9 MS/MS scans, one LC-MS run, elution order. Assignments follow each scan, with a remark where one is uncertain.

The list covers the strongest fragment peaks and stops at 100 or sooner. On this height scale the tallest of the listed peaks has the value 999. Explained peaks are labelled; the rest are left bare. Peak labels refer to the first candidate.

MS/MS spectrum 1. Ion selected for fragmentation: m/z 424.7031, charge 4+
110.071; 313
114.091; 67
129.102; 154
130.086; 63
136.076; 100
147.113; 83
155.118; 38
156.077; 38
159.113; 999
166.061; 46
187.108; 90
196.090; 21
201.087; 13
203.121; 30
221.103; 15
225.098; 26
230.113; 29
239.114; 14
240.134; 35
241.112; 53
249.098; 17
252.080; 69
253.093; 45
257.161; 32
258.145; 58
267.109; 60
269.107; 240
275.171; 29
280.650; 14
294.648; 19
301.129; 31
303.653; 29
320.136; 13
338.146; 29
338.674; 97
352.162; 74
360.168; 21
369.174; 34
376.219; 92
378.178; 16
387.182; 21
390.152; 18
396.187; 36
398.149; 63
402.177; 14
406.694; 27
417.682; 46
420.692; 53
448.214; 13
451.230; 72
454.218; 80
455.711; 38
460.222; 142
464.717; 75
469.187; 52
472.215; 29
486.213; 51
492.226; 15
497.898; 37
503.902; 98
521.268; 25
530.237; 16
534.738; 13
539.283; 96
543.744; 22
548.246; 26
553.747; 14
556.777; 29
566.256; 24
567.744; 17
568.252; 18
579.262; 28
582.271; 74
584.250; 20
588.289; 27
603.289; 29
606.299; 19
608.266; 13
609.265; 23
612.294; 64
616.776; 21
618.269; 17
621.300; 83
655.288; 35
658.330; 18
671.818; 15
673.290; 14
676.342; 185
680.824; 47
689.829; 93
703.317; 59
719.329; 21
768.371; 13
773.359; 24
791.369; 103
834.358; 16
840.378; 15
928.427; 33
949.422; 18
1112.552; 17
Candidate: no peptide assigned
Neutral mass: 1694.783 Da

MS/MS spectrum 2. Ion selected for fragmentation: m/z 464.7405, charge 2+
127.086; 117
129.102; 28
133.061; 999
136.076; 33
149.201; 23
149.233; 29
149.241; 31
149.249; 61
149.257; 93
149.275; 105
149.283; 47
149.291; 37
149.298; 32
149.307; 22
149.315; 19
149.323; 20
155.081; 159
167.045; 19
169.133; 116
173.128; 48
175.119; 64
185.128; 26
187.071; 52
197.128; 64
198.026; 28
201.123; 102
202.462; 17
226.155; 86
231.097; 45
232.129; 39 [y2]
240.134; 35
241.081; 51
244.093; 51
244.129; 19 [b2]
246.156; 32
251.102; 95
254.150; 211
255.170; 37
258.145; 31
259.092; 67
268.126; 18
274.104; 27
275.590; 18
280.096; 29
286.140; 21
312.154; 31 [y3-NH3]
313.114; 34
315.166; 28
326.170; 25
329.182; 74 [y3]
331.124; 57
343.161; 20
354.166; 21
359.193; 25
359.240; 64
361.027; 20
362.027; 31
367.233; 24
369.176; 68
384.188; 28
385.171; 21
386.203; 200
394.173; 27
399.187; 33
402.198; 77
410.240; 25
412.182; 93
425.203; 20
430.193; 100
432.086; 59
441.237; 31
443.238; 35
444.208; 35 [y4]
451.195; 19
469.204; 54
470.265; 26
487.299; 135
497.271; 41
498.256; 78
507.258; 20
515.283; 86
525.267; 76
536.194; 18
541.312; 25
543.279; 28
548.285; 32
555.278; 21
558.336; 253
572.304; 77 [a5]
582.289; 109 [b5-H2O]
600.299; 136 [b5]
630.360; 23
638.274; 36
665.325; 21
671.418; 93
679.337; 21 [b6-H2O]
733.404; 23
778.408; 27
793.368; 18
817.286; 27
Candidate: KDLQDPNV (0.50)
Neutral mass: 927.466 Da

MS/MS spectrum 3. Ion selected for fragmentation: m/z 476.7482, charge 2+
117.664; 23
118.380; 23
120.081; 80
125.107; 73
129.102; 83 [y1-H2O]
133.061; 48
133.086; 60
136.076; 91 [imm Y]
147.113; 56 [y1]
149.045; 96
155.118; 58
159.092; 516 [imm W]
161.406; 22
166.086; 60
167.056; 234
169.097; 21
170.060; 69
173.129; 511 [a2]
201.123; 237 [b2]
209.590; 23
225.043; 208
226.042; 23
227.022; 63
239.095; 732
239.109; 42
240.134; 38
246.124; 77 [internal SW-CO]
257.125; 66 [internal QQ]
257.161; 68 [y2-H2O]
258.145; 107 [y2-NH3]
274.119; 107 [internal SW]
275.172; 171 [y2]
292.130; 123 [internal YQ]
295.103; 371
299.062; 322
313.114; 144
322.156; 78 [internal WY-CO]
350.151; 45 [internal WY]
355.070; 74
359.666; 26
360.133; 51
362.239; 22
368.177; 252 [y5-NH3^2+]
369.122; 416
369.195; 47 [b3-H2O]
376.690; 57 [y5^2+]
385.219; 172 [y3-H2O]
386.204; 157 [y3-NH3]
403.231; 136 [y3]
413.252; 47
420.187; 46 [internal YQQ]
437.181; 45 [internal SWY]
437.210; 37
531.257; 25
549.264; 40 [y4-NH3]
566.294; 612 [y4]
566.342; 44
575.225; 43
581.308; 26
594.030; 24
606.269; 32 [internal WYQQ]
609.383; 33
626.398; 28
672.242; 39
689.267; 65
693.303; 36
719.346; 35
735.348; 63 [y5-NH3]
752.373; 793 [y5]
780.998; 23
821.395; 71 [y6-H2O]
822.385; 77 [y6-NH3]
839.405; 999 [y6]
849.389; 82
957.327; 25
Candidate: LSWYQQK (0.99)
Theoretical neutral mass: 951.4814 Da
Error: +0.5 ppm
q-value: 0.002
Neutral mass: 951.482 Da
Termini: one end was not made by the enzyme

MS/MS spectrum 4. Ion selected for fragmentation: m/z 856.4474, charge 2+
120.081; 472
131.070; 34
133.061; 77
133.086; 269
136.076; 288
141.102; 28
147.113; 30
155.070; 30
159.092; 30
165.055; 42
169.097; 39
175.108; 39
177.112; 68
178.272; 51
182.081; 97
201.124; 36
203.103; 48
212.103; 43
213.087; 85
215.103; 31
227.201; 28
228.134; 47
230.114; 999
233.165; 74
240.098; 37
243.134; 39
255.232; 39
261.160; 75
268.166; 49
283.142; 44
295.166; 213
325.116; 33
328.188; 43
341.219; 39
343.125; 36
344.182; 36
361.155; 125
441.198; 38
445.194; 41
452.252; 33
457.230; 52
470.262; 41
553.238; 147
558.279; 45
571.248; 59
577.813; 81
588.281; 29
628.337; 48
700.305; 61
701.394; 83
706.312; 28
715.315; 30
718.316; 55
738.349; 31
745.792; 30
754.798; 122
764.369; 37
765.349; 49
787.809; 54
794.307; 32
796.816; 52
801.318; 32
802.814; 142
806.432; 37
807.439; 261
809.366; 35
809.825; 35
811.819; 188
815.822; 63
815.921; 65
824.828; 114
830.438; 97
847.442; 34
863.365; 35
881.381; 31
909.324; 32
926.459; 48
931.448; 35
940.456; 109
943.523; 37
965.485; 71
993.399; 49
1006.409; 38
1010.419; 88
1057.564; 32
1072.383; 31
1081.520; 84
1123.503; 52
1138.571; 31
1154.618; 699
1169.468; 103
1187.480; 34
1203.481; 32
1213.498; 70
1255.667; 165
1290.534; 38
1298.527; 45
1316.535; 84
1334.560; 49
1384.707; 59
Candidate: no reliable match
Neutral mass: 1710.880 Da

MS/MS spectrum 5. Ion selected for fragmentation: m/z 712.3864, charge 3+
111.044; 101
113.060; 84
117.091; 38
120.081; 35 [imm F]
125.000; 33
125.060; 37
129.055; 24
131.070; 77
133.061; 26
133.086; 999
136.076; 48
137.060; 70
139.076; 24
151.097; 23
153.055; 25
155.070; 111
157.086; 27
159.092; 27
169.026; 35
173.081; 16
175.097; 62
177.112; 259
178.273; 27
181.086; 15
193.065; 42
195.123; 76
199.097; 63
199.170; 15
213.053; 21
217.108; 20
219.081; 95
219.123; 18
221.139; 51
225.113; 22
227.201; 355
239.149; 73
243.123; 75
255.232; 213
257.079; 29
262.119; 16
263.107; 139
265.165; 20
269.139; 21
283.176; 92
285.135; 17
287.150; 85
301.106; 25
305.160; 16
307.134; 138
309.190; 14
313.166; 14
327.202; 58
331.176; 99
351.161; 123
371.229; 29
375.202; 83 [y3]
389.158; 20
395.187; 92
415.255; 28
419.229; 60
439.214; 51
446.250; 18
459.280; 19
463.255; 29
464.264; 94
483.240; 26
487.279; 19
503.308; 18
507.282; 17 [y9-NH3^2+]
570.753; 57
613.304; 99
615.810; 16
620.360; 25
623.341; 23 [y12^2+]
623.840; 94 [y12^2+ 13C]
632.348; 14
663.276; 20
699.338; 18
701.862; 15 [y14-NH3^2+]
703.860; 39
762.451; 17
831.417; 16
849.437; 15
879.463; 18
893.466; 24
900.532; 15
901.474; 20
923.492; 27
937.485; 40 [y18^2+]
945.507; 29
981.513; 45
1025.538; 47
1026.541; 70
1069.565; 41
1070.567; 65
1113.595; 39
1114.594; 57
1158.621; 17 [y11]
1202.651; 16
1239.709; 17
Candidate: LFQVRASSSGATRAVEVMPK with an M+1 precursor (0.35)
Neutral mass: 2134.137 Da (M+1 peak)

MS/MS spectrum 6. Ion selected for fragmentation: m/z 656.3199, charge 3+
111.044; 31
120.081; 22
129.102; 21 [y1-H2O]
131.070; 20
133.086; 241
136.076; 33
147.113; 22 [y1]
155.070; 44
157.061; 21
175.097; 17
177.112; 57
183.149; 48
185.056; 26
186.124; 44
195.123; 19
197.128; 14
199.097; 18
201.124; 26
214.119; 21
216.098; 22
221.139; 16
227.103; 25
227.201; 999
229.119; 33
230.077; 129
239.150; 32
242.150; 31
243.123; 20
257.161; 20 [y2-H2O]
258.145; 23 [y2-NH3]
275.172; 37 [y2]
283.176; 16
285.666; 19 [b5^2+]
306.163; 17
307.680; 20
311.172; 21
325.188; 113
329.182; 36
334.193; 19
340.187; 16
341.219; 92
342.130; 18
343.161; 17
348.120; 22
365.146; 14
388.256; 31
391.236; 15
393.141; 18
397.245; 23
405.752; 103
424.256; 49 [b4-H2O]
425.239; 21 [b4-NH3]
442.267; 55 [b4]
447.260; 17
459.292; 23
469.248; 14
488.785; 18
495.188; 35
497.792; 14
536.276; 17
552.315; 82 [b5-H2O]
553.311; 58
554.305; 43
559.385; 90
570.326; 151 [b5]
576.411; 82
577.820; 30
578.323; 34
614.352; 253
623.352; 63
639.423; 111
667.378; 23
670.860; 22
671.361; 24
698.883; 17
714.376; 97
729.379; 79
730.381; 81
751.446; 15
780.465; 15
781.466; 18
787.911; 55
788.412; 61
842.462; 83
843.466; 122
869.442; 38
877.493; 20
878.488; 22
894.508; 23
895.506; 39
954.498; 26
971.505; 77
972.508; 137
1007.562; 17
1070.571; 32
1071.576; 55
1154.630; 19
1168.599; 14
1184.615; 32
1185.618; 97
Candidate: KALEQQ(deam)M(ox)ESHREAHQK (0.35); or KALEQQM(ox)ESHREAHQK with an M+1 precursor (0.10)
Neutral mass: 1965.938 Da

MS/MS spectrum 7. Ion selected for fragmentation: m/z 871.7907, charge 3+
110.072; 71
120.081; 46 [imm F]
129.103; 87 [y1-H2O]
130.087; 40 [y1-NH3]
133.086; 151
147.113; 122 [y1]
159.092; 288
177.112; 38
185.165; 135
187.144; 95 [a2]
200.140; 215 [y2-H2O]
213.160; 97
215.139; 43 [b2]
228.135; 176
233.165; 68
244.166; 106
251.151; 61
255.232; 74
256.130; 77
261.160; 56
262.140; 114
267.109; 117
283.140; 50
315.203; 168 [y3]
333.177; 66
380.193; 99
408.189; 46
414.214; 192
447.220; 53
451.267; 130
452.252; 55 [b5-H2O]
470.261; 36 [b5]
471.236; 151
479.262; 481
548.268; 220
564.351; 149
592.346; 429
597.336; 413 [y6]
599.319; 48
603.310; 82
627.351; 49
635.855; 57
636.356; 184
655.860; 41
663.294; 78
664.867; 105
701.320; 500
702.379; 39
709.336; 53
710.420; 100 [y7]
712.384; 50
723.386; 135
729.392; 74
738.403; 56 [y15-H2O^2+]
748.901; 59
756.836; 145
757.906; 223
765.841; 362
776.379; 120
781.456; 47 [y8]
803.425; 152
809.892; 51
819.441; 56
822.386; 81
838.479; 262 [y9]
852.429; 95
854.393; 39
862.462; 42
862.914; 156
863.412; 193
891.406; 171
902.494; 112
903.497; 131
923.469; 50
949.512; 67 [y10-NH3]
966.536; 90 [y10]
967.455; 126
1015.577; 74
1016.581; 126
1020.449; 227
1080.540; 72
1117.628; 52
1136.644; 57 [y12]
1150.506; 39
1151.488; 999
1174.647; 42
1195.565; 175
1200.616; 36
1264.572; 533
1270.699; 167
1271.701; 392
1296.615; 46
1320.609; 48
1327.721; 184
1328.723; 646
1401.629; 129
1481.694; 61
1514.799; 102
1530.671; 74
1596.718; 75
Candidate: TLPGTPVFSYGDELGLQGALPGQPAK (0.90)
Theoretical neutral mass: 2612.3486 Da
Error: +0.6 ppm
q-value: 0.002
Neutral mass: 2612.350 Da
Termini: one end was not made by the enzyme

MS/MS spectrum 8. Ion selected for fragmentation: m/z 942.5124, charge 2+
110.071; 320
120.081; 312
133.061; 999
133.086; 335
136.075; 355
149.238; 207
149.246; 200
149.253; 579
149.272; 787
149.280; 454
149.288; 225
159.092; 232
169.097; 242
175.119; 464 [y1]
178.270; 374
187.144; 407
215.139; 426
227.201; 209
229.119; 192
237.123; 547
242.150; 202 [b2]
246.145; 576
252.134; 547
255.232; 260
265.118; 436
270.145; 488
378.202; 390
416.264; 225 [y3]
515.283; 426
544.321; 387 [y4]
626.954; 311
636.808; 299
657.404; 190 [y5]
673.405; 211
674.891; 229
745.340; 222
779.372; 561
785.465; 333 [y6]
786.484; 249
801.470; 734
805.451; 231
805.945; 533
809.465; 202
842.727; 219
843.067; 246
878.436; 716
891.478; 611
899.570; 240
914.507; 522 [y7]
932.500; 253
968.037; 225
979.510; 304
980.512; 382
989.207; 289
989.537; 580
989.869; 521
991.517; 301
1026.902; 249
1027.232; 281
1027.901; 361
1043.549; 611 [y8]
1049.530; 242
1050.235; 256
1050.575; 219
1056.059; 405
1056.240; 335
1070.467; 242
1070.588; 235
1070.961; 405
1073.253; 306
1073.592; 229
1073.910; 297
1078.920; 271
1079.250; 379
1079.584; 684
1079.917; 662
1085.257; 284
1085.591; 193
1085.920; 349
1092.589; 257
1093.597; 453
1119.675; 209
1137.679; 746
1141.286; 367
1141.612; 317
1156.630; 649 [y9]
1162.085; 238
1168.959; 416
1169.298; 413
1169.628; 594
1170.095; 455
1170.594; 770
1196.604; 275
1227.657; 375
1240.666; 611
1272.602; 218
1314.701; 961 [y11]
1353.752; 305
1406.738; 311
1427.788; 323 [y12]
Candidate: IQSQISALEEQLQQIR (0.90)
Theoretical neutral mass: 1883.0112 Da
Error: -0.5 ppm
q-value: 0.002
Neutral mass: 1883.010 Da
Termini: one end was not made by the enzyme

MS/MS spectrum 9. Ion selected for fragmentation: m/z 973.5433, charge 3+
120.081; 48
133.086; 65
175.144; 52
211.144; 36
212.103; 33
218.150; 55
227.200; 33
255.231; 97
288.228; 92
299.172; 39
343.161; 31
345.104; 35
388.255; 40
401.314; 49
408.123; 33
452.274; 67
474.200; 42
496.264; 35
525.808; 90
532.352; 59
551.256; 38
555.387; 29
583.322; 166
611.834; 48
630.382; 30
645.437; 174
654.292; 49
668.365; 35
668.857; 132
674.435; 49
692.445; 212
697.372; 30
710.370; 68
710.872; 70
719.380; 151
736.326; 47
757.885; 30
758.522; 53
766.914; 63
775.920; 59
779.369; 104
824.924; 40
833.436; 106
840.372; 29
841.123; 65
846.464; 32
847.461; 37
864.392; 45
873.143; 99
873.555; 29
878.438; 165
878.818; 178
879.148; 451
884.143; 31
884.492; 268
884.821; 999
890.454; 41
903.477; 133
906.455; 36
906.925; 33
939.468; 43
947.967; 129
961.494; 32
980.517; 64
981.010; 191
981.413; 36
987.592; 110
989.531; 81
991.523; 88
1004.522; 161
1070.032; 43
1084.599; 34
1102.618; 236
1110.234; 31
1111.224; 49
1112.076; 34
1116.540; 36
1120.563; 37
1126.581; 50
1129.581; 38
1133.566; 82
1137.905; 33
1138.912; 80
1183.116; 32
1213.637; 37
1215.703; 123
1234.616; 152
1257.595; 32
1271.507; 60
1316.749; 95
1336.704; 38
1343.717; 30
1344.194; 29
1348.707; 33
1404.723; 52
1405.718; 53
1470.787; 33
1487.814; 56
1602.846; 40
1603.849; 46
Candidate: not identified
Neutral mass: 2917.608 Da

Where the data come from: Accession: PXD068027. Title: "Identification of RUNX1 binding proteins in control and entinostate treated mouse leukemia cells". Species: Mus musculus. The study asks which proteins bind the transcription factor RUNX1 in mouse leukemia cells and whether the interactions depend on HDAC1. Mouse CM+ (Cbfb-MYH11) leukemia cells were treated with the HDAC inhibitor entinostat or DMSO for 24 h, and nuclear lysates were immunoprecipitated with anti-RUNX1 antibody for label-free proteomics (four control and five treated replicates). Digest: trypsin. Mass spectrometer: Orbitrap Fusion Lumos. Fragmentation method: HCD.